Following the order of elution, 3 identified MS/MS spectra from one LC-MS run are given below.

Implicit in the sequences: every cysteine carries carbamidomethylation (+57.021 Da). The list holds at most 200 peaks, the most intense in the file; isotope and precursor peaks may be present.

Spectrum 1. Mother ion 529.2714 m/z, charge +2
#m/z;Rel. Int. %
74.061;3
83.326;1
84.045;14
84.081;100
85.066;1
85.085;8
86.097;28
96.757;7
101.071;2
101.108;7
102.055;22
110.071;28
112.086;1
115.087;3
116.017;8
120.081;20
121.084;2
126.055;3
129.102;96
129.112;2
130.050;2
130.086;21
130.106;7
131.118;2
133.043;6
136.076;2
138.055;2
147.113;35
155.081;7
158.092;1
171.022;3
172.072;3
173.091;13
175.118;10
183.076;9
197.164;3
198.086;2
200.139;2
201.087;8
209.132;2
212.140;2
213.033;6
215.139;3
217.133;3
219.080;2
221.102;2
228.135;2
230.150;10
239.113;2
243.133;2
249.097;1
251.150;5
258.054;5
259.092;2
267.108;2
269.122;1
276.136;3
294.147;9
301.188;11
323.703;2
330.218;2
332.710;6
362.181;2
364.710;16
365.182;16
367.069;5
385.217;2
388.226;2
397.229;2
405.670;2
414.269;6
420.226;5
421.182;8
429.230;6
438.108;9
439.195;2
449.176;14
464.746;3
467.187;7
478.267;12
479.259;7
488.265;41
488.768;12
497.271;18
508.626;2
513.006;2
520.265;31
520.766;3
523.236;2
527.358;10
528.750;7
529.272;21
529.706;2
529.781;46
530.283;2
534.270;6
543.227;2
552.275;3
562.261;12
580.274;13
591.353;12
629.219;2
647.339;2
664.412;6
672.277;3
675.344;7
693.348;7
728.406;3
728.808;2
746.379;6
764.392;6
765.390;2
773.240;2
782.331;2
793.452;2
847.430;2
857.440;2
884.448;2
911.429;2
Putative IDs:
1. EAEHLIAM[Oxidation]K: firm, 99%
Elemental formula: C45H76N12O15S
Peak identities:
84.045	imm. E-H2O
84.081	imm. K-NH3
85.085	imm. K-NH3 13C
86.097	imm. L/I
101.108	imm. K
102.055	a1
110.071	imm. H
129.102	y1-H2O
130.086	y1-NH3
147.113	y1
173.091	a2
183.076	b2-H2O
201.087	b2
230.150	y2-CH4SO
276.136	y2-H2O
294.147	y2
301.188	y3-CH4SO
332.710	y6-CH4SO 2+
364.710	y6 2+
365.182	y3
397.229	y7-CH4SO 2+
414.269	y4-CH4SO
420.226	y7-H2O 2+
429.230	y7 2+
439.195	a4
449.176	b4-H2O
464.746	y8 2+
467.187	b4
478.267	y4
497.271	precursor-CH4SO 2+
520.265	precursor-H2O 2+
520.766	precursor-H2O 2+ 13C
529.272	precursor 2+
552.275	a5
562.261	b5-H2O
580.274	b5
591.353	y5
664.412	y6-CH4SO
675.344	b6-H2O
693.348	b6
728.406	y6
746.379	b7-H2O
764.392	b7
765.390	b7 13C
793.452	y7-CH4SO
847.430	b8-CH4SO
911.429	b8

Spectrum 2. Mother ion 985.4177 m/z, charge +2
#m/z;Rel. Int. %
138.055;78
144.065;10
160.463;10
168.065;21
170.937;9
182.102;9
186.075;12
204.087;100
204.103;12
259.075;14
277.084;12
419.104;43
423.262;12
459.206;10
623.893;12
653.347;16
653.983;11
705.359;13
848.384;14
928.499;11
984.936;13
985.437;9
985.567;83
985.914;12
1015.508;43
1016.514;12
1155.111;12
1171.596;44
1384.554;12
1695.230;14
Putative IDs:
1. EM[Oxidation]CCTTGVYQATELYK: good, 90%
Elemental formula: C82H128N20O30S3
Peak identities:
259.075	b2-H2O
277.084	b2
419.104	b3-H2O
423.262	y3
653.347	y5
1015.508	y8
1016.514	y8 13C
1171.596	y10

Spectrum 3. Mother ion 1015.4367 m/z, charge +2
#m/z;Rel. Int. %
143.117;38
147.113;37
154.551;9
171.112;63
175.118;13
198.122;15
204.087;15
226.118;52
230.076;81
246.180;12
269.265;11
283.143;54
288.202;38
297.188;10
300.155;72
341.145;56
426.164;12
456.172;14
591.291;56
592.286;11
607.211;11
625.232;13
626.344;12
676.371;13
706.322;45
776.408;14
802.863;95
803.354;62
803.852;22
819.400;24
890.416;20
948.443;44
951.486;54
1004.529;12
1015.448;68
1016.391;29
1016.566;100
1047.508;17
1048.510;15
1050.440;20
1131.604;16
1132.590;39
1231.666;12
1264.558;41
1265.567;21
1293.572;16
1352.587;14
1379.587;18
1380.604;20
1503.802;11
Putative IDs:
1. FYDPQDGCVEIDGCNIK: firm, 99%
Elemental formula: C86H128N22O31S2
Peak identities:
147.113	y1
283.143	a2
341.145	internal DPQ
426.164	b3
456.172	internal DPQD
591.291	y5
706.322	y6
802.863	y14 2+
819.400	y7
948.443	y8
1047.508	y9
1048.510	y9 13C
1264.558	y11
1265.567	y11 13C
1379.587	y12

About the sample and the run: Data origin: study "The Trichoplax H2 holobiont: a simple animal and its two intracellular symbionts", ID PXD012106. Organism: Trichoplax sp. H2. Recorded for this sample: material: whole animals. Digested with trypsin. Acquisition: HCD on Q Exactive.